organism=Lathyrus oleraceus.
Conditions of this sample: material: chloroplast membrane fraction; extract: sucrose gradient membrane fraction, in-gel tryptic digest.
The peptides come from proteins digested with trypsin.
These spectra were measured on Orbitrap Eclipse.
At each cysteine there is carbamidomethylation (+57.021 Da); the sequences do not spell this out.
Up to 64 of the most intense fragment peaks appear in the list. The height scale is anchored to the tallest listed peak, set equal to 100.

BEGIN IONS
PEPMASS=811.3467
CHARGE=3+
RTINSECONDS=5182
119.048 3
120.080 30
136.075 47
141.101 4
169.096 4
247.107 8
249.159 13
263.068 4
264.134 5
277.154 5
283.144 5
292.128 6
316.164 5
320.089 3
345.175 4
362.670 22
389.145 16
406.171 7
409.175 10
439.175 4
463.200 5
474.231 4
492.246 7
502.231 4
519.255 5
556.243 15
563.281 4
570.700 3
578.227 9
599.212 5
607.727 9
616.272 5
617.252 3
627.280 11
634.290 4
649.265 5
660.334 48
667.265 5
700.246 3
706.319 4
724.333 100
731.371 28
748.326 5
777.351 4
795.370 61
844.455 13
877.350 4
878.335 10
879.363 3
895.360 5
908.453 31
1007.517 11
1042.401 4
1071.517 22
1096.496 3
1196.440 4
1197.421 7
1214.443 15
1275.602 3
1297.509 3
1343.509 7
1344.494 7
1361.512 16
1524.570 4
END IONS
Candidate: QYNLDNMM(diox)DGFYIAPAFM(ox)DK
Match probability: 80%
Competing matches: QYNLDNM(diox)MDGFYIAPAFM(ox)DK (5%)
Positional isomers that this scan does not fully resolve.
Source protein: Ribulose bisphosphate carboxylase/oxygenase activase, chloroplastic (KIW84_021309, A0A9D4Y8Q1) | Location: 123-142 | Neutral mass: 2431.018 Da
Fragment assignments (first sequence): 120.080 -> immonium F, 136.075 -> immonium Y, 141.101 -> int AP-CO, 169.096 -> int AP, 249.159 -> int YI-CO, 263.068 -> int M(ox)D, 264.134 -> a2+, 277.154 -> int YI, 292.128 -> b2+, 316.164 -> int PAF, 345.175 -> y3-CH4SO+, 362.670 -> y6++, 389.145 -> b3-NH3+, 406.171 -> b3+, 409.175 -> y3+, 463.200 -> int PAFM(ox), 492.246 -> y4-CH4SO+, 502.231 -> b4-NH3+, 519.255 -> b4+, 556.243 -> y4+, 563.281 -> y5-CH4SO+, 578.227 -> int PAFM(ox)D, 616.272 -> b5-H2O+, 617.252 -> b5-NH3+, 627.280 -> y5+, 660.334 -> y6-CH4SO+, 706.319 -> y6-H2O+, 724.333 -> y6+, 731.371 -> y7-CH4SO+, 748.326 -> b6+, 795.370 -> y7+, 844.455 -> y8-CH4SO+, 879.363 -> b7+, 908.453 -> y8+, 1007.517 -> y9-CH4SO+, 1042.401 -> b8+, 1071.517 -> y9+, 1196.440 -> b10-H2O+, 1197.421 -> b10-NH3+, 1214.443 -> b10+, 1275.602 -> y11+, 1343.509 -> b11-H2O+, 1344.494 -> b11-NH3+, 1361.512 -> b11+, 1524.570 -> b12+